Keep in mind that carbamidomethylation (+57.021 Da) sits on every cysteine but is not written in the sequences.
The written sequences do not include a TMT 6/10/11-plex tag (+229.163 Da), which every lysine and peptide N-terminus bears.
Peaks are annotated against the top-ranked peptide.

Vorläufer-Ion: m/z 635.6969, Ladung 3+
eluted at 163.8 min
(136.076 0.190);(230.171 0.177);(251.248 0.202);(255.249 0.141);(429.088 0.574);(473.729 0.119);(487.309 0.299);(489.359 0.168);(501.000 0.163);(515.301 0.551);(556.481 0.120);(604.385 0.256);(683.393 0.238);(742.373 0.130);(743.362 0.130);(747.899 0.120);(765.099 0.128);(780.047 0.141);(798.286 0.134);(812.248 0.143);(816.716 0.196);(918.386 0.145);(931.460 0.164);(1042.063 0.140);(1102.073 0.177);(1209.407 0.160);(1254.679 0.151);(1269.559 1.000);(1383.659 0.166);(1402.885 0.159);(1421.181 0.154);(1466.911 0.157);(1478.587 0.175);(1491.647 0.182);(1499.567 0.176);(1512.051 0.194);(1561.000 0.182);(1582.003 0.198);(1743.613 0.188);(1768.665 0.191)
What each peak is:
- 136.076: imm. Y
- 230.171: tag ion
- 487.309: a3
- 489.359: y2
- 515.301: b3
- 604.385: y3
- 683.393: b5
Peptide call: EGVPALDNYLDKL
Probability correct: 90%
Formula: C81[13C]8H143N17[15N]2O26
Calculated monoisotopic mass: 1904.0661 Da
Explained intensity: 22%
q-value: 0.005
Measured neutral mass: 1904.069 Da
Residues the ladder does not order: E1-V3, P4-A5, L6-L10, K12-L13

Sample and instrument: The sample analysed here came from Cyprinodon variegatus. The sample: run type: fraction series; material: liver; sex: male; TMT mix: 5 ethinyl estradiol 100 ng/L pools and 5 solvent control (DMSO) pools; time: 7 days exposure. Enzymatic digestion was performed using trypsin. Spectra were acquired on LTQ Orbitrap Elite.